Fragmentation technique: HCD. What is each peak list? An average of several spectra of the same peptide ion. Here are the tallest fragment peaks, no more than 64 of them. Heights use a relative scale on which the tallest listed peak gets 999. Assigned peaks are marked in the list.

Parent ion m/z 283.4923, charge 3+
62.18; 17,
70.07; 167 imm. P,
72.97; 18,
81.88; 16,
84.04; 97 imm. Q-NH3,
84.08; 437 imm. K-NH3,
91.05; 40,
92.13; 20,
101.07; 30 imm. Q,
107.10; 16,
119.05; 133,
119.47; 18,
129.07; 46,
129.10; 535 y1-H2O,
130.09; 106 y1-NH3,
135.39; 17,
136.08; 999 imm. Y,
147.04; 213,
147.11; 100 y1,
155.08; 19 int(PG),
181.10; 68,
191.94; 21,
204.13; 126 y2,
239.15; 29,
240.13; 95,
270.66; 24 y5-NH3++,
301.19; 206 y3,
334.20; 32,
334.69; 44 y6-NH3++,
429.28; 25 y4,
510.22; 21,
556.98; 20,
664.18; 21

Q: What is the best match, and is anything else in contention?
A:
1) YQQKPGK, 0.99

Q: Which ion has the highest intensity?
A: m/z 136.08 is labelled imm. Y, which refers to the immonium ion of tyrosine.

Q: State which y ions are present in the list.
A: y1, y2, y3 and y4.

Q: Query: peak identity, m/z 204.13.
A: The signal at m/z 204.13 corresponds to y2, namely the last 2 residues (GK), charge 1+.